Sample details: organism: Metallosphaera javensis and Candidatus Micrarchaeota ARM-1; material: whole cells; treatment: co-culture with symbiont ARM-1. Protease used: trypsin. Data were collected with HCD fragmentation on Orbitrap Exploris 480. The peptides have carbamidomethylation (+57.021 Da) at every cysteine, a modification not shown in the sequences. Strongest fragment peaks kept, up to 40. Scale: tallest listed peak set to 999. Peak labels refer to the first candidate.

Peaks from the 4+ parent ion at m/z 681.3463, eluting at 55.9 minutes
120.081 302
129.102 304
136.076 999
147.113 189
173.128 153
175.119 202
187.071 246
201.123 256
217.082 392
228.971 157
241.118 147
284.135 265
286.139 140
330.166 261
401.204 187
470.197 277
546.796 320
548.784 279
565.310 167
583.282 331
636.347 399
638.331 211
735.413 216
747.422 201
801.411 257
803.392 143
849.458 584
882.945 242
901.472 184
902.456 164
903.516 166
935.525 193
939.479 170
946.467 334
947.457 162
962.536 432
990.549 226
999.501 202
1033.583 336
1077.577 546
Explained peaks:
284.135 y2 +HQ
470.197 y4 +GE
583.282 y5 +I
801.411 b14^2
882.945 b15^2 +Y
939.479 b16^2 +L
946.467 y16-H2O^2
201.123 a2
136.076 immonium Y
Call: EVIKVEDGNMHHLVYLYVIGEHQ [0.90]
Molecular formula: C123H188N32O36S | Error: -0.9 ppm | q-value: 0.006 | Precursor neutral mass: 2721.356 Da | Order not shown by the fragments: E1-V14, Y17-V18, G20-E21, H22-Q23